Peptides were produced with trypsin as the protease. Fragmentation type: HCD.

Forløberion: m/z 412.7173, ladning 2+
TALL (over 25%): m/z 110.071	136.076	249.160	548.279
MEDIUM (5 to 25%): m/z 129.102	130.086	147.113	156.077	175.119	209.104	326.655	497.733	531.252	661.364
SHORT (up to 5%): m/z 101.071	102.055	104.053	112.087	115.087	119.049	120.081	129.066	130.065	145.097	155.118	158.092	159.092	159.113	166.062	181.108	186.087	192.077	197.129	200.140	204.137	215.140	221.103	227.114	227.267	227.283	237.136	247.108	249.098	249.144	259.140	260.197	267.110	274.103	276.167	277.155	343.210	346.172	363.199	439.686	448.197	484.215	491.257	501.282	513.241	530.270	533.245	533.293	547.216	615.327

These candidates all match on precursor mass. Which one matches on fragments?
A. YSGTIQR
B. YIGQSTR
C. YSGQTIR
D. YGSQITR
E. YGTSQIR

B. Matching the b and y ions to the spectrum gives 2 for A, 7 for B, 2 for C, 3 for D and 2 for E.

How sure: almost certain
Assignments:
- 175.119: y1
- 276.167: y2
- 363.199: y3
- 491.257: y4
- 548.279: y5
- 661.364: y6
- 277.155: b2
- 158.092: y1-NH3
- 346.172: y3-NH3
- 530.270: y5-H2O
- 531.252: b5-H2O
- 249.160: a2
- 186.087: internal GQ
- 101.071: imm. Q
- 112.087: imm. R-NH3
- 136.076: imm. Y